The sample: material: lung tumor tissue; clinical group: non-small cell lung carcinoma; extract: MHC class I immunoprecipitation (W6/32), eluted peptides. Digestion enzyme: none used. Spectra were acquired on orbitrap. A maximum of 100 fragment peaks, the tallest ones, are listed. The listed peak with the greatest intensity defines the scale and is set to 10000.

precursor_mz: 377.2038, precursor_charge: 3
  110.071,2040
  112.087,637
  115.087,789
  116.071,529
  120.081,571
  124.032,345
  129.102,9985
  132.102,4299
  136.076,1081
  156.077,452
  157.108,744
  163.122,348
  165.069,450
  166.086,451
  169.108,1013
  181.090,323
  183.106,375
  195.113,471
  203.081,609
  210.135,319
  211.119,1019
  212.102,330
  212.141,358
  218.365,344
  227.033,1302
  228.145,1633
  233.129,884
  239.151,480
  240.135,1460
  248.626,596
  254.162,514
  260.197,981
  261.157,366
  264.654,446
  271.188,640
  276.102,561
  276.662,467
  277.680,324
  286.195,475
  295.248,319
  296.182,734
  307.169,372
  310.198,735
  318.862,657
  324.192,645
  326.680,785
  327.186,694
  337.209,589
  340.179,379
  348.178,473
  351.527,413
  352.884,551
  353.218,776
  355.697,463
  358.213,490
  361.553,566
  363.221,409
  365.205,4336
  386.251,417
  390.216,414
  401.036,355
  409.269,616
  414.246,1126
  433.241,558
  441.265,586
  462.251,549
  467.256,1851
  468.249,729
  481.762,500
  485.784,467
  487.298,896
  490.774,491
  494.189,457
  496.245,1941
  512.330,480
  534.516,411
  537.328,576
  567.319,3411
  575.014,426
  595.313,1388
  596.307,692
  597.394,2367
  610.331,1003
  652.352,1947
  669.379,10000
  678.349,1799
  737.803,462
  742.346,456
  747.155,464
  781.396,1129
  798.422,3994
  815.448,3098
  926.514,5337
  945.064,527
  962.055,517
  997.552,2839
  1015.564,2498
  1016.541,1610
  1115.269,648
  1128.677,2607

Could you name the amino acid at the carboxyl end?
Leucine or isoleucine, i.e. L/I.

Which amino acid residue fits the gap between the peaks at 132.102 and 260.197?
For a gap of 128.095, the match is lysine (K), with residue mass 128.095.

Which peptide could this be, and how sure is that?
ARHMVM(+15.99)QKL
Assignment confidence: secure, 99%

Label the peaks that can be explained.
y1 at 132.102, y2 at 260.197, b2 at 228.145, b3 at 365.205, b3++ at 183.106, b4 at 496.245, b4++ at 248.626, b5 at 595.313, b6 at 742.346, b2-H2O at 210.135, b2-NH3 at 211.119, b3-NH3 at 348.178, b6-CH4SO at 678.349, a3 at 337.209, a4 at 468.249, a5 at 567.319, immonium H at 110.071, immonium R-NH3 at 112.087

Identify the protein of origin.
Poly(U)-binding-splicing factor PUF60 (PUF60, Q9UHX1), residues 447 to 455.

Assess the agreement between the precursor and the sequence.
theoretical_mz=377.2038; error=0.0 ppm.

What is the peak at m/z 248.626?
Peak m/z 248.626 -> b4++: the first 4 residues (ARHM), charge 2+.